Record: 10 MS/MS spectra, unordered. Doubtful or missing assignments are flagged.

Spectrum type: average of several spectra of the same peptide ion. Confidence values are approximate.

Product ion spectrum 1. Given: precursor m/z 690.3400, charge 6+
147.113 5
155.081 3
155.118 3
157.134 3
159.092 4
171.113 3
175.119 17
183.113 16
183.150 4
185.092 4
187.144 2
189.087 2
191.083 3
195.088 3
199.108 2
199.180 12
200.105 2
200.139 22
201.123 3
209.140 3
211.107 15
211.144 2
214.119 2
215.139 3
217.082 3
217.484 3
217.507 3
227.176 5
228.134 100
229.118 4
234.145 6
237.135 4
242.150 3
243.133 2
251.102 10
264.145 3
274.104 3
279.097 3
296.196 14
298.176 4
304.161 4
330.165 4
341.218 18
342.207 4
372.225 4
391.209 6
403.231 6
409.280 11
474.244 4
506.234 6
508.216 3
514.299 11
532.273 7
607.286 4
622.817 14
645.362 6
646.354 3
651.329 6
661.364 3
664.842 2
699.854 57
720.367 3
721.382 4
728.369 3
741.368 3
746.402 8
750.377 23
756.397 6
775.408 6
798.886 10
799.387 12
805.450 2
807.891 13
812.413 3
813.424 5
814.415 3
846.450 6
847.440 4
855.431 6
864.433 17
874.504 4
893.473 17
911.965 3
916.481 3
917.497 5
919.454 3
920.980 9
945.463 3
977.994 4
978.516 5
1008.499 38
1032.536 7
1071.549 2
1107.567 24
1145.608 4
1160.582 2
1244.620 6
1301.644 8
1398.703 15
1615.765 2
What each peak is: {"y1 +K": 147.113, "y4 +PAG": 372.225, "y9": 978.516, "y10 +E": 1107.567, "y13^2 +HNP": 728.369, "b4": 474.244, "b7 +PLE": 813.424, "y12-17": 1301.644, "y12-17^2": 651.329, "b2-17": 237.135, "b4-17^2": 229.118, "immonium W": 159.092, "b7 M+1": 814.415}
Suggested sequence: RPGYPLEMAQPQYQQWLEDHLTHNPEDLHLQPAGK
ID confidence: low

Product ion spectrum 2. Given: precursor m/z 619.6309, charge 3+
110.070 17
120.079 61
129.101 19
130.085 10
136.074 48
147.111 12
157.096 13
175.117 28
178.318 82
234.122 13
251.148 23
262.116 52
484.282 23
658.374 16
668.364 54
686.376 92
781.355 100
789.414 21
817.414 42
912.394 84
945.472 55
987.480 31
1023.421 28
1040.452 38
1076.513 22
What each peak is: {"y1 +R": 175.117, "y5": 781.355, "y6 +M": 912.394, "y7 +Q": 1040.452, "b4": 484.282, "b6 +TT": 686.376, "b7 +M": 817.414, "b8 +Q": 945.472, "b9 +M": 1076.513, "y7-17": 1023.421, "b2-17^2": 120.079, "b6-18": 668.364, "a6": 658.374, "a7": 789.414, "immonium Y": 136.074}
Suggested sequence: RVLDTTMQMYEQWR
ID confidence: fairly high
Modified residues: none; Formula: C80H125N23O24S2; Calculated mass: 1855.8709 Da; Protein: Exopolyphosphatase (ppx, P0AFL6); Protein's organism: Escherichia coli

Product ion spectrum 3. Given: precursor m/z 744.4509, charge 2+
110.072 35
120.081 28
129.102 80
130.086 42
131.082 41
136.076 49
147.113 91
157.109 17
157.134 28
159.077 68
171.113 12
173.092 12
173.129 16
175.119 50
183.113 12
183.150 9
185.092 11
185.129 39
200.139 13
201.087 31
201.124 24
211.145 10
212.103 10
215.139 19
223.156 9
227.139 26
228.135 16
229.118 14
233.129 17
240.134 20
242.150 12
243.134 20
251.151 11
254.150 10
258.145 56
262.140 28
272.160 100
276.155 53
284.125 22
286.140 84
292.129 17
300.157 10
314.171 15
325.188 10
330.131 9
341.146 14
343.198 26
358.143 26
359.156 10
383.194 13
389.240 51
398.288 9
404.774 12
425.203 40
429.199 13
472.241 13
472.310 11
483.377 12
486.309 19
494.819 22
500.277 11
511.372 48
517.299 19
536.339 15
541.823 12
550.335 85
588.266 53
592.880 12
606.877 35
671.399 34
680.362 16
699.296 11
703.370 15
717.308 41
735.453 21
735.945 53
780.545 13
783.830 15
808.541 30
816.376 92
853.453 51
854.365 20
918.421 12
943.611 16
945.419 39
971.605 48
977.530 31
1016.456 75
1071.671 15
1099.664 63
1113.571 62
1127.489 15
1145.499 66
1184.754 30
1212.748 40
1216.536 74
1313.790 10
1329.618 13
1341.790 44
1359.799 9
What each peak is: {"y1 +K": 147.113, "y2 +E": 276.155, "y3 +L": 389.240, "y4 +Q": 517.299, "y5 +Y": 680.362, "y8 +PSL": 977.530, "b3 +RKL": 398.288, "b4 +L": 511.372, "b7 +PSL": 808.541, "b7^2": 404.774, "b8 +Y": 971.605, "b8^2": 486.309, "b9 +Q": 1099.664, "b9^2": 550.335, "b10 +L": 1212.748, "b10^2": 606.877, "b11 +E": 1341.790, "b11^2": 671.399, "y1-18": 129.102, "y1-17": 130.086, "y2-18": 258.145, "y4-17": 500.277, "y11-18": 1313.790, "b9-17^2": 541.823, "a4": 483.377, "a7": 780.545, "a8": 943.611, "a9": 1071.671, "a10": 1184.754, "prec-18^2": 735.453, "prec-17^2": 735.945, "immonium Y": 136.076}
Suggested sequence: RKLLPSLYQLEK
ID confidence: high
Modified residues: none; Formula: C69H118N18O18; Calculated mass: 1486.8871 Da; Protein: Glucose-6-phosphate 1-dehydrogenase (zwf, P0AC53); Protein's organism: Escherichia coli

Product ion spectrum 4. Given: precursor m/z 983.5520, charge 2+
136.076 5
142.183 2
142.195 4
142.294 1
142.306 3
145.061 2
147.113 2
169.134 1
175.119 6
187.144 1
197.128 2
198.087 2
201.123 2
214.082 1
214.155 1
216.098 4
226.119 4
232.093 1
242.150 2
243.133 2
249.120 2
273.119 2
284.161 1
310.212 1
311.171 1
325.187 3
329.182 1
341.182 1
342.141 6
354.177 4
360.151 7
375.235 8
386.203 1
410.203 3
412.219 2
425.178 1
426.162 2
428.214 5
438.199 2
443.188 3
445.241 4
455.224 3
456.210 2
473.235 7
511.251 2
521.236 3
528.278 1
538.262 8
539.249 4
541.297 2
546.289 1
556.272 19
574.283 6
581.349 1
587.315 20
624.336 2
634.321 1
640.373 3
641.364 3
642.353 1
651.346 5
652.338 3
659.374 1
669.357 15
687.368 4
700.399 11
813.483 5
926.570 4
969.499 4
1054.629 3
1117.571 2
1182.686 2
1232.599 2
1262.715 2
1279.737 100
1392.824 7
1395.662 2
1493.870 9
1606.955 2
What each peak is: {"y1 +R": 175.119, "y3 +TV": 375.235, "y5 +PD": 587.315, "y6 +L": 700.399, "y7 +I": 813.483, "y8 +L": 926.570, "y9 +Q": 1054.629, "y10 +Q": 1182.686, "y11 +P": 1279.737, "y11^2": 640.373, "y12 +I": 1392.824, "y13 +T": 1493.870, "y14 +L": 1606.955, "b2 +SG": 145.061, "b3 +S": 232.093, "b4 +Q": 360.151, "b5 +L": 473.235, "b6 +T": 574.283, "b7 +I": 687.368, "y11-17": 1262.715, "b3-18": 214.082, "b4-18": 342.141, "b5-18": 455.224, "b5-17": 456.210, "b6-18": 556.272, "b7-18": 669.357, "a5": 445.241, "a6": 546.289, "a7": 659.374, "int SQ-18": 198.087, "int TV": 201.123, "int QL-28": 214.155, "int SQ": 216.098, "int PQ": 226.119, "int QL": 242.150, "int GSQ": 273.119, "int SQL-18": 311.171, "int SQL": 329.182, "int PQQ": 354.177, "int GSQL": 386.203}
Suggested sequence: SGSQLTIPQQLILPDTVR
ID confidence: high
Modified residues: none; Formula: C86H148N24O28; Calculated mass: 1965.0895 Da; Protein: Probable L,D-transpeptidase ErfK/SrfK (erfK, P39176); Protein's organism: Escherichia coli

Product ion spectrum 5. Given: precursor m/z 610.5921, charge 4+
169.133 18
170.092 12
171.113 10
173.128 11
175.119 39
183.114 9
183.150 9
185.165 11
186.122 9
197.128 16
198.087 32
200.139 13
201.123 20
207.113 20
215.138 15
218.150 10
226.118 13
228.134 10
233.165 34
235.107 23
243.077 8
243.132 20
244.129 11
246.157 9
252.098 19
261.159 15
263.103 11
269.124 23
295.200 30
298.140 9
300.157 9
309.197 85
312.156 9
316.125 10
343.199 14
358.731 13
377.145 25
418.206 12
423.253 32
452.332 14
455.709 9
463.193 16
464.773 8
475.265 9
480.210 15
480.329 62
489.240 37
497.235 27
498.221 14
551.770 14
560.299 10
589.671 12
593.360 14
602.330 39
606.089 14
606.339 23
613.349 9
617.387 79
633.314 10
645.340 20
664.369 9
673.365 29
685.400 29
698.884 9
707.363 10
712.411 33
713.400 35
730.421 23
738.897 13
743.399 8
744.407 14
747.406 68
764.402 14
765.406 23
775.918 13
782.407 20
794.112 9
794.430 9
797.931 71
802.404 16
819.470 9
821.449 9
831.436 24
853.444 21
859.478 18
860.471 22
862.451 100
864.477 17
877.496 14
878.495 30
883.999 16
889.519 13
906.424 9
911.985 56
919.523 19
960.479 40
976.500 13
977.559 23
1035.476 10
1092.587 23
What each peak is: {"y1 +R": 175.119, "y3 +NE": 418.206, "y4 +A": 489.240, "y5 +L": 602.330, "y6 +A": 673.365, "y7 +E": 802.404, "y12^2": 698.884, "y13^2 +P": 747.406, "y14^2 +T": 797.931, "y15^2 +E": 862.451, "y16^2 +V": 911.985, "b4": 480.329, "b5 +H": 617.387, "b5^2": 309.197, "b6^2 +V": 358.731, "b7^2 +E": 423.253, "b12^2": 713.400, "b14^2 +VL": 819.470, "b15^2 +E": 883.999, "b15^3": 589.671, "b16^2 +A": 919.523, "b16^3": 613.349, "y13-17^2": 738.897, "y15-18^2": 853.444, "b8-18^2": 464.773, "a4": 452.332, "prec-18^4": 606.089, "prec-17^4": 606.339, "int LE-28": 215.138, "int LE": 243.132}
Suggested sequence: RPLLHVETPPREVLEALANER
ID confidence: high
Modified residues: none; Formula: C107H179N33O32; Calculated mass: 2438.3394 Da; Protein: Shikimate kinase 1 (aroK, P0A6D7); Protein's organism: Escherichia coli

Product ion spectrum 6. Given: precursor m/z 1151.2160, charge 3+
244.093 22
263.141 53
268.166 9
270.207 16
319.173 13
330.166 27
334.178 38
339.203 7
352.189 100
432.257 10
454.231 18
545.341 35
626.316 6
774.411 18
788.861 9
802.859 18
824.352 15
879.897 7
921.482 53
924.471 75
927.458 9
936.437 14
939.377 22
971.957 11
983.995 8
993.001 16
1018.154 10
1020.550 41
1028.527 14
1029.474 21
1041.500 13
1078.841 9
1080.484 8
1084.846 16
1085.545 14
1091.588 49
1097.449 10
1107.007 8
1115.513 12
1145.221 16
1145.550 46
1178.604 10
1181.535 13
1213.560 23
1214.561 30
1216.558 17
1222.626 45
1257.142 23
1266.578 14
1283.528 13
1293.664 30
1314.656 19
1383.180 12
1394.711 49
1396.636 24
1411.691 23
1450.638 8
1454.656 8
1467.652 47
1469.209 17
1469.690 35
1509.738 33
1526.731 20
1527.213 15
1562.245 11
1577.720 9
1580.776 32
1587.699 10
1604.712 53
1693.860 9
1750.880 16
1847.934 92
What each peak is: {"y3 +GSR": 319.173, "y4 +L": 432.257, "y5 +I": 545.341, "y7 +ND": 774.411, "y8 +F": 921.482, "y9 +V": 1020.550, "y10 +A": 1091.588, "y11 +M": 1222.626, "y12 +A": 1293.664, "y13 +T": 1394.711, "y14 +D": 1509.738, "y15 +A": 1580.776, "y16 +L": 1693.860, "y17 +G": 1750.880, "y18 +P": 1847.934, "y18^2": 924.471, "y19^2 +H": 993.001, "y20^2 +A": 1028.527, "y24^2": 1257.142, "y25^2 +D": 1314.656, "y26^2 +H": 1383.180, "y27^2 +G": 1411.691, "y28^2 +N[+0.9840]": 1469.209, "y30^3 +AN": 1041.500, "b3 +SLE": 330.166, "b8": 824.352, "b9 +D": 939.377, "b11 +GT": 1097.449, "b12 +W": 1283.528, "b14 +IA": 1467.652, "b15 +H": 1604.712, "b15^2": 802.859, "b17^2 +PG": 879.897, "b18^2 +L": 936.437, "b19^2 +A": 971.957, "b20^2 +D": 1029.474, "b22^2 +TA": 1115.513, "b24^2 +MA": 1216.558, "y19-18^2": 983.995, "b14-17": 1450.638, "b22-17^2": 1107.007, "prec-18^3": 1145.221, "prec-17^3": 1145.550, "int PGL": 268.166, "int PGLA": 339.203, "int PGLAD": 454.231, "y28^2 M+1": 1469.690}
Suggested sequence: SLEANN[+0.9840]GHDGTWIAHPGLADTAMAVFNDILGSR
ID confidence: fairly high
Modified residues: deamidation on N6; Formula: C149H227N43O50S; Calculated mass: 3450.6263 Da; Protein: Malate synthase A (aceB, P08997); Protein's organism: Escherichia coli

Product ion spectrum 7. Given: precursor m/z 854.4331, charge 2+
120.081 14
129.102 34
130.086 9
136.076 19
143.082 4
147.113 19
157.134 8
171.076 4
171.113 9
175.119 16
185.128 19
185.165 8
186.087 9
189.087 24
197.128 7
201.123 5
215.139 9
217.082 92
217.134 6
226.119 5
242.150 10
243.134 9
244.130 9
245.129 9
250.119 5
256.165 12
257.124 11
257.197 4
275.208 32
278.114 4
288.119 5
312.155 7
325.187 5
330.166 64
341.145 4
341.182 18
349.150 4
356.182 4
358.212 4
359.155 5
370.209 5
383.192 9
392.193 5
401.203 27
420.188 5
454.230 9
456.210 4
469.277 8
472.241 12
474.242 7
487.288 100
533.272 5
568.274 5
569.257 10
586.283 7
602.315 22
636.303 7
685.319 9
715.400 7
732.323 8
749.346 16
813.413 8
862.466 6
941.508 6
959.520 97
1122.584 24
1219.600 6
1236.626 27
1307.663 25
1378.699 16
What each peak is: {"y1 +K": 147.113, "y2 +K": 275.208, "y4 +PD": 487.288, "y5 +D": 602.315, "y6 +I": 715.400, "y7 +F": 862.466, "y8 +P": 959.520, "y9 +Y": 1122.584, "y10 +N": 1236.626, "y11 +A": 1307.663, "y12 +A": 1378.699, "b2 +SE": 217.082, "b3 +L": 330.166, "b4 +A": 401.203, "b5 +A": 472.241, "b6 +N": 586.283, "b7 +Y": 749.346, "y1-18": 129.102, "y1-17": 130.086, "y2-18": 257.197, "y4-18": 469.277, "y8-18": 941.508, "y10-17": 1219.600, "b3-18": 312.155, "b4-18": 383.192, "b5-18": 454.230, "b6-18": 568.274, "b6-17": 569.257, "b7-17": 732.323, "a2": 189.087, "int AA": 143.082, "int LA-28": 157.134, "int LA": 185.128, "int AN": 186.087, "int EL-28": 215.139, "int PF-28": 217.134, "int EL": 243.134, "int DK": 244.130, "int PF": 245.129, "int NY-28": 250.119, "int LAA": 256.165, "int AAN": 257.124, "int NY": 278.114, "int PDK": 341.182, "int ANY": 349.150, "int PFI": 358.212, "int LAAN": 370.209, "int AANY": 420.188, "int DPDK": 456.210, "int PFIDPD": 685.319, "immonium F": 120.081, "immonium Y": 136.076}
Suggested sequence: SELAANYPFIDPDKK
ID confidence: high
Modified residues: none; Formula: C78H118N18O25; Calculated mass: 1706.8516 Da; Protein: UDP-N-acetylglucosamine 2-epimerase (wecB, P27828); Protein's organism: Escherichia coli

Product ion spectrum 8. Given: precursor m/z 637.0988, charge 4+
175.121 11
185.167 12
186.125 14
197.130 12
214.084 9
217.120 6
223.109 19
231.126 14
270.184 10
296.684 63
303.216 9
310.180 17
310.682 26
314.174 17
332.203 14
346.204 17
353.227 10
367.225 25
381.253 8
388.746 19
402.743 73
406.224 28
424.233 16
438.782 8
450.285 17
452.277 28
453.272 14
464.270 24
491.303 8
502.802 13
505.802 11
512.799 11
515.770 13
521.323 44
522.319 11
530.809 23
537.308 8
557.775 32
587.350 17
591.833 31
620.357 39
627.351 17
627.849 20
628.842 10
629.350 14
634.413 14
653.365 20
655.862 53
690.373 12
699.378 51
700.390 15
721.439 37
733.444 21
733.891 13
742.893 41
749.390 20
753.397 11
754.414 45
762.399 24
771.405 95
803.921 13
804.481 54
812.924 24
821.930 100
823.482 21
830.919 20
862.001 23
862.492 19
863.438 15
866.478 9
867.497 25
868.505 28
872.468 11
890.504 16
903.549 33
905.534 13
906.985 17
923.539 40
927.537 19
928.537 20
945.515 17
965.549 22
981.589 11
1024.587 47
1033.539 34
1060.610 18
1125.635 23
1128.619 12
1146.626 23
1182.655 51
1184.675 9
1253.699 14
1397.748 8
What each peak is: {"y2 +RK": 303.216, "y3 +F": 450.285, "y4 +A": 521.323, "y5 +L": 634.413, "y6 +S": 721.439, "y8 +TT": 923.539, "y9 +T": 1024.587, "y9^2": 512.799, "y10 +T": 1125.635, "y11 +G": 1182.655, "y11^2": 591.833, "y12 +A": 1253.699, "y12^2": 627.351, "y13^2 +G": 655.862, "y14 +S": 1397.748, "y14^2": 699.378, "y15^2 +S": 742.893, "y16^2 +G": 771.405, "y17^2 +T": 821.930, "y19^2 +AV": 906.985, "b4": 424.233, "b6 +PV": 620.357, "b6^2": 310.682, "b7 +I": 733.444, "b7^2": 367.225, "b8 +A": 804.481, "b8^2": 402.743, "b9 +V": 903.549, "b9^2": 452.277, "b10^2 +T": 502.802, "y8-18": 905.534, "y8-18^2": 453.272, "y14-18^2": 690.373, "y15-18^2": 733.891, "y16-18^2": 762.399, "y17-18^2": 812.924, "b4-18": 406.224, "int PV": 197.130, "int LAF": 332.203, "int PVIA": 381.253, "y4 M+1": 522.319, "y12^2 M+1": 627.849}
Suggested sequence: SAKHPVIAVTGSSGAGTTTTSLAFRK
ID confidence: high
Modified residues: none; Formula: C110H185N33O36; Calculated mass: 2544.3660 Da; Protein: Probable phosphoribulokinase (prkB, P0AEX5); Protein's organism: Escherichia coli

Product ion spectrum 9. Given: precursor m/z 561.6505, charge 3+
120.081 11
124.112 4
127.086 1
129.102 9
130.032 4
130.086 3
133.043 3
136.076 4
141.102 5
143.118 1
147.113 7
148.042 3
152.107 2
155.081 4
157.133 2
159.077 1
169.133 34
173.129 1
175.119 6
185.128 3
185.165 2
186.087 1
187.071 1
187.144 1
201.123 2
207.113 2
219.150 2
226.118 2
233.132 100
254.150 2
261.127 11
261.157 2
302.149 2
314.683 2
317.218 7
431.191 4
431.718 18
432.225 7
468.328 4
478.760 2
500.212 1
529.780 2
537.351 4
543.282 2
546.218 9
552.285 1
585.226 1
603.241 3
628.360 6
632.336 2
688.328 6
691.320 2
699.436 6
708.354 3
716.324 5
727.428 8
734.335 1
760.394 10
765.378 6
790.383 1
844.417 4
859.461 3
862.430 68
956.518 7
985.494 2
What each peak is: {"y1 +R": 175.119, "y5": 632.336, "y7 +GA": 760.394, "y8 +V": 859.461, "y9 +P": 956.518, "y9^2": 478.760, "b4": 468.328, "b5 +C[+57.0215]": 628.360, "b5^2": 314.683, "b6 +V": 727.428, "b2-17^2": 120.081, "a6": 699.436, "immonium C(cam)": 133.043}
Suggested sequence: RVLVC[+57.0215]VPVGATQVER
ID confidence: fairly high
Modified residues: carbamidomethylation on C5; Formula: C72H127N23O21S; Calculated mass: 1681.9298 Da; Protein: Cell shape-determining protein MreB (mreB, P0A9X4); Protein's organism: Escherichia coli

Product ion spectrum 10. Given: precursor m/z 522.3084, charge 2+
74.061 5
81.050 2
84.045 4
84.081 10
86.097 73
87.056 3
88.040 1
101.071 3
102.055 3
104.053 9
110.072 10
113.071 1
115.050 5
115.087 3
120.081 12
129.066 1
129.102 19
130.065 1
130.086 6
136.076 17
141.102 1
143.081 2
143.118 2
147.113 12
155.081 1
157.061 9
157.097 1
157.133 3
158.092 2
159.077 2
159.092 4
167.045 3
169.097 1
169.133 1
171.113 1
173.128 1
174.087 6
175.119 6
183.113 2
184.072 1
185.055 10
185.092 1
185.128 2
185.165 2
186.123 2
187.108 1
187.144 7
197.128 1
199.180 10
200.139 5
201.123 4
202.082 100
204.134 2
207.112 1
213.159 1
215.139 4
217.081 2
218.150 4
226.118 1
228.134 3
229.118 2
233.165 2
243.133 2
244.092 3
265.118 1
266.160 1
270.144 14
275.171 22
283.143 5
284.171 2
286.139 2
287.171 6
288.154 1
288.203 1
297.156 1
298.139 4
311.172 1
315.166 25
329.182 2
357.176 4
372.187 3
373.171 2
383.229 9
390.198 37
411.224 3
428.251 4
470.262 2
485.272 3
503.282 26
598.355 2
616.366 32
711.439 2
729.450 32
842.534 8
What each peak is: {"y1 +K": 147.113, "y2 +A": 218.150, "y3 +G": 275.171, "y4 +N[+0.9840]": 390.198, "y5 +I": 503.282, "y6 +I": 616.366, "y7 +L": 729.450, "y8 +I": 842.534, "b2 +SN": 202.082, "b3 +I": 315.166, "b4 +L": 428.251, "y1-18": 129.102, "y1-17": 130.086, "y2-18": 200.139, "y2-17": 201.123, "y4-18": 372.187, "y4-17": 373.171, "b2-18": 184.072, "b2-17": 185.055, "b3-18": 297.156, "b3-17": 298.139, "b4-17": 411.224, "a2": 174.087, "a3": 287.171, "int GA-28": 101.071, "int GA": 129.066, "int NI": 228.134, "int IN[+0.9840]": 229.118, "int N[+0.9840]GA": 244.092, "int IN[+0.9840]G": 286.139, "int IN[+0.9840]GA": 357.176, "immonium K-17": 84.081, "immonium L/I": 86.097, "immonium N": 87.056}
Suggested sequence: SNILIIN[+0.9840]GAK
ID confidence: high
Modified residues: deamidation on N7; Formula: C46H82N12O15; Calculated mass: 1042.6023 Da; Protein: NADPH:quinone oxidoreductase MdaB (mdaB, P0AEY5); Protein's organism: Escherichia coli

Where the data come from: Sample species: Escherichia coli. Ion dissociation was performed by HCD.